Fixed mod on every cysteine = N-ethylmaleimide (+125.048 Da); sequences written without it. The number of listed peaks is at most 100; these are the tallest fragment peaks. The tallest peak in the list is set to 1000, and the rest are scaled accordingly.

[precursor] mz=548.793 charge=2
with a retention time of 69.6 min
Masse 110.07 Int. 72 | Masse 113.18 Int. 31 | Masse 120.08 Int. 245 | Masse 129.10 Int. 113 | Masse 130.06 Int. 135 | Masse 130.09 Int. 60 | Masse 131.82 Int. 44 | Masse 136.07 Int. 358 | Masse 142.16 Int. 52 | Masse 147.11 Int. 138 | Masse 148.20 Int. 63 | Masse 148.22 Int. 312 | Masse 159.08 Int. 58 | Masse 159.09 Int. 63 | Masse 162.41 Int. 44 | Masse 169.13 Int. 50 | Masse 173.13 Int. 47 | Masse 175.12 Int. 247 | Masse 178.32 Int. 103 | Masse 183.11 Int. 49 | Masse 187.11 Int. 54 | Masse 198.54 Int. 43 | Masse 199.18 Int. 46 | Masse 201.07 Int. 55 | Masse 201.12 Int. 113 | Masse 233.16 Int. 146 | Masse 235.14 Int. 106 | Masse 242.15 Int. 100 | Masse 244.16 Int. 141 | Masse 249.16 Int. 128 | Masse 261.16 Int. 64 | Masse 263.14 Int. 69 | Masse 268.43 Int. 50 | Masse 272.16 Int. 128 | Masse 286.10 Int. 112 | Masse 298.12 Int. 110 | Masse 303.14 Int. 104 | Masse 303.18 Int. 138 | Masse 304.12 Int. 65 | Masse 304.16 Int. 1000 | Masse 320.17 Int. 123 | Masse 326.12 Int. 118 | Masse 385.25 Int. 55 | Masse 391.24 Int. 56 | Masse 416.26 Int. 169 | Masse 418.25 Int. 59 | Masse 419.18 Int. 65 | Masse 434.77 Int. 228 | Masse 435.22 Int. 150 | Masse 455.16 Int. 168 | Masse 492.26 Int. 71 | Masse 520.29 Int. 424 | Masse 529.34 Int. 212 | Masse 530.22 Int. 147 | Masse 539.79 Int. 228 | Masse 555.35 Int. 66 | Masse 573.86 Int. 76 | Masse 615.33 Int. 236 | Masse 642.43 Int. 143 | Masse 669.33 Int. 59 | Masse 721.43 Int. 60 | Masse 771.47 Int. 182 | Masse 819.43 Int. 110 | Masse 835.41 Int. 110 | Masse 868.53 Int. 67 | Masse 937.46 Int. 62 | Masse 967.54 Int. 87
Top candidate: CPELLLGAR
Chance of being right: 0.99
Lower-ranked matches: none
Calculated monoisotopic mass: 1095.5747 Da; Explained intensity: 25%; Bonds covered: 7 of 8; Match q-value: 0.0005; Neutral mass: 1095.571 Da
What each peak is: 175.12 y1; 201.07 a1; 242.15 int(LGA); 298.12 a2; 303.18 y3; 326.12 b2; 416.26 y4; 434.77 y8++; 455.16 b3; 529.34 y5; 539.79 prec-H2O++; 642.43 y6; 771.47 y7; 868.53 y8

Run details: Species in the dataset: Yarrowia lipolytica and Rhodotorula toruloides. Conditions of this sample: strain: IFO0880; material: cells; method: label-free data-dependent acquisition, Orbitrap Fusion Lumos. Digestion was done with trypsin. Method used for fragmentation: HCD.